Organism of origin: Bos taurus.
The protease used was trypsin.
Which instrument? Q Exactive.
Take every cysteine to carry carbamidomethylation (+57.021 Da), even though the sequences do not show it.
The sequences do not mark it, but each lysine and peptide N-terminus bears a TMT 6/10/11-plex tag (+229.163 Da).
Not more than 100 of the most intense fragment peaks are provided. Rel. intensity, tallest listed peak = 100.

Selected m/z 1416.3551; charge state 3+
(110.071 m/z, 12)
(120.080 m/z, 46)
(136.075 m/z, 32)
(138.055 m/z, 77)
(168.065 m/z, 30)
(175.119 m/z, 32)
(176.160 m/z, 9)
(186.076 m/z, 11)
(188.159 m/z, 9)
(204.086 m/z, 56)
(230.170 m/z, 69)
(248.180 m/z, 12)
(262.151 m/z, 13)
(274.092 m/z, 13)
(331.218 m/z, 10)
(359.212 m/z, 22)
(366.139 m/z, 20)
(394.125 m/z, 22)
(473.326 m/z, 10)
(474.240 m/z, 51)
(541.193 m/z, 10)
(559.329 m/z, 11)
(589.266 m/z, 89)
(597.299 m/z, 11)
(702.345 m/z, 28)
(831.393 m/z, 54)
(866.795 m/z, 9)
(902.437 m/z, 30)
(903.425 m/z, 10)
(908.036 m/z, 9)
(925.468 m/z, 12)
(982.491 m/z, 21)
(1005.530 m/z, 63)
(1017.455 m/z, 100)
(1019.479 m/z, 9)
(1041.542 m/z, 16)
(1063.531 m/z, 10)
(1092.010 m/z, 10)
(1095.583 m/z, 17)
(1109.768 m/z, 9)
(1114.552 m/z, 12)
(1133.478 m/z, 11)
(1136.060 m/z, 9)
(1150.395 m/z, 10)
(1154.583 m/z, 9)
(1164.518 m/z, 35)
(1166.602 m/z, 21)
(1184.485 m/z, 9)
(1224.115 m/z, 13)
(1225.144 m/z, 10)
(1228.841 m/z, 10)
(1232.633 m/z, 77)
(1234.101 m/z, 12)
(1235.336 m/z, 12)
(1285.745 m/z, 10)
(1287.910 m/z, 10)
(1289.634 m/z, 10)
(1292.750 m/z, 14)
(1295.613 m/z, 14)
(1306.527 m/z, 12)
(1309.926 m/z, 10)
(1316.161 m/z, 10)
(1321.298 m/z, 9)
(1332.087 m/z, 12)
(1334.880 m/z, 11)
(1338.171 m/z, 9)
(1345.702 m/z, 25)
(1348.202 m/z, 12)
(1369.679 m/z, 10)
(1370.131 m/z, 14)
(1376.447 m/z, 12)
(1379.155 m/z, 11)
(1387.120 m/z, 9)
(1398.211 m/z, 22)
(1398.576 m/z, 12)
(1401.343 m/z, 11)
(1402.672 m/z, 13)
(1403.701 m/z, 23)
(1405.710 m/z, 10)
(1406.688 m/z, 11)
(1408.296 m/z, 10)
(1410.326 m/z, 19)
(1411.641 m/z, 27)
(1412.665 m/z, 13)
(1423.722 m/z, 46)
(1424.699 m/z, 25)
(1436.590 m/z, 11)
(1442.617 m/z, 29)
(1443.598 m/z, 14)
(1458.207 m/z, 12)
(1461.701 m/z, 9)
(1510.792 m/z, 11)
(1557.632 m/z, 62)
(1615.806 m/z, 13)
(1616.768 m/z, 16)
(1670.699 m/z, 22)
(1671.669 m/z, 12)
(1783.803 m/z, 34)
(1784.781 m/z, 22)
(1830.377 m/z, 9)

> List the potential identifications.
  EDDLEADFYDDLIPLEDNKDQEALGSGLATSSFR [99%]

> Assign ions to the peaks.
y1	175.119
y5	597.299
y9	925.468
y10	982.491
y11	1095.583
y12	1166.602
y14	1423.722
y17^2	1005.530
y21^2	1232.633
y23^2	1345.702
y27^2	1615.806
b1	359.212
b2	474.240
b3	589.266
b4	702.345
b5	831.393
b6	902.437
b7	1017.455
b8	1164.518
b10	1442.617
b11	1557.632
b12	1670.699
b13	1783.803
b20^2	1412.665
y14-H2O	1405.710
y14-NH3	1406.688
y21-NH3^2	1224.115
a1	331.218
precursor-H2O^3	1410.326
internal-YDD	394.125
internal-DFYD	541.193
Imm-F	120.080
Imm-Y	136.075
tag ion	230.170

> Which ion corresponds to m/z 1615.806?
m/z 1615.806 is assigned as y27^2, that is, the last 27 residues (FYDDLIPLEDNKDQEALGSGLATSSFR), charge 2+.

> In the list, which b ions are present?
b1, b2, b3, b4, b5, b6, b7, b8, b10, b11, b12, b13 and b20.